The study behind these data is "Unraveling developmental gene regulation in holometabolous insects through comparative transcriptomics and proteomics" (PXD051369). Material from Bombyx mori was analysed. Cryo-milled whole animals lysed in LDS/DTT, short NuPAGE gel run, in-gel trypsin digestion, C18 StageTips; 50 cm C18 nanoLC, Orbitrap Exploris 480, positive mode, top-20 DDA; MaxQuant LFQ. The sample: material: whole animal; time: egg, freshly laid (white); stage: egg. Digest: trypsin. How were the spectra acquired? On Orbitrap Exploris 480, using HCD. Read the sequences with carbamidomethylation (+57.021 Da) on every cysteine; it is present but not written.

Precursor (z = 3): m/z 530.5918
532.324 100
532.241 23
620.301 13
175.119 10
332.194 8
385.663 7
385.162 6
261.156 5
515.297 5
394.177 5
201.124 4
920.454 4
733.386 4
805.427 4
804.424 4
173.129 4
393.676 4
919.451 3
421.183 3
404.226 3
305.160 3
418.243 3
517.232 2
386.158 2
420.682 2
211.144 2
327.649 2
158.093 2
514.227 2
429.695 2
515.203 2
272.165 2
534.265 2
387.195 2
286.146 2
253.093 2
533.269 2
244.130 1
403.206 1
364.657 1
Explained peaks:
mz,ion
175.119,y1
404.226,y3
533.269,y4
620.301,y5
733.386,y6
804.424,y7
919.451,y8
387.195,b3
534.265,b4
158.093,y1-NH3
420.682,b7-NH3²⁺
Leading candidate: [+43.0058]-KNTFHDAISETQR, probability 0.80